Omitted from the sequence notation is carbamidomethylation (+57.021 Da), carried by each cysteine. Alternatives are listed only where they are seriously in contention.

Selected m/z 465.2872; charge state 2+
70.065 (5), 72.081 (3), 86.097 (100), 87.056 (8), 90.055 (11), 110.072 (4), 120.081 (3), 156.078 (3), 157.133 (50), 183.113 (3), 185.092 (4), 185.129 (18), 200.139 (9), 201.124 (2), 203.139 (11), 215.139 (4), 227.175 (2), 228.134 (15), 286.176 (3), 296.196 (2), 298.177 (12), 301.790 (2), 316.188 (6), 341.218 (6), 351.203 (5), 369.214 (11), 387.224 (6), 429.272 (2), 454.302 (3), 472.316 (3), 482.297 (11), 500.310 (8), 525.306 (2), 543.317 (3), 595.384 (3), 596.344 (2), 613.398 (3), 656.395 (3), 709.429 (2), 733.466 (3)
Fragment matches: {"90.06": "y1", "203.14": "y2", "185.13": "b2", "286.18": "b3", "387.22": "b4", "500.31": "b5", "613.40": "b6", "369.21": "b4-H2O", "482.30": "b5-H2O", "595.38": "b6-H2O", "709.43": "b7-H2O", "157.13": "a2", "472.32": "a5", "200.14": "int(LN-CO)", "215.14": "int(IT)", "227.18": "int(LL)", "228.13": "int(LN)", "298.18": "int(ITT-H2O)", "316.19": "int(ITT)", "341.22": "int(LLN)", "429.27": "int(ITTL)", "454.30": "int(LLNL)", "86.10": "immonium L/I", "87.06": "immonium N"}
Peptide matches:
- AITTLLNLA | near certain, 99%
Modifications: none | Calculated mass: 928.5593 Da | Bond coverage: 7 of 8 | Organism: Sordaria macrospora | Neutral mass: 928.560 Da | Cleavage: one end was not made by the enzyme

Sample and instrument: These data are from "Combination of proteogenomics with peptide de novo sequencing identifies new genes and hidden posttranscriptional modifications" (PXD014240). The sample is from Sordaria macrospora. Experimental condition: strain: R19027 (wild type); genotype: wild type; genome: PRJNA391581; material: mycelium; time: 7 days; medium: BMM liquid medium; method: trypsin digestion, pH 8. enzyme=trypsin.